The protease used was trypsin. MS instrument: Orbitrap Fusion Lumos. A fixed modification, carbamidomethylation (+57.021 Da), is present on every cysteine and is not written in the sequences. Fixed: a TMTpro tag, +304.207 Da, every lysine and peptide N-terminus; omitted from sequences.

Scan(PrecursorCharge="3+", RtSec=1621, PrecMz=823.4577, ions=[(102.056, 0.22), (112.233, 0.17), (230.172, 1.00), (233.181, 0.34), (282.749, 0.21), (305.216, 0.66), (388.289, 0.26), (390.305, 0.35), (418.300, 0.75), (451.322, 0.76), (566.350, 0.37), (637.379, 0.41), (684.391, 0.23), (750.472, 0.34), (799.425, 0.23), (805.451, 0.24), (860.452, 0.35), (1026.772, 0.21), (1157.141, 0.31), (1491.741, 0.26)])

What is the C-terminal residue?
Lysine, K.

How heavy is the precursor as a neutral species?
2467.351 Da. Working: subtract the proton mass 1.00728 from the m/z, then multiply by 3.

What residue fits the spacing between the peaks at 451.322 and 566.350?
The peaks are 115.028 apart, matching aspartate (D) with residue mass 115.027.

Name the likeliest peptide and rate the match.
LHEDDKEQDIADK, 99%

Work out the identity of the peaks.
- 102.056: immonium E
- 305.216: tag ion
- 390.305: a1
- 418.300: b1
- 451.322: y1
- 566.350: y2
- 750.472: y4
- 799.425: b4

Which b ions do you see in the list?
b1 and b4.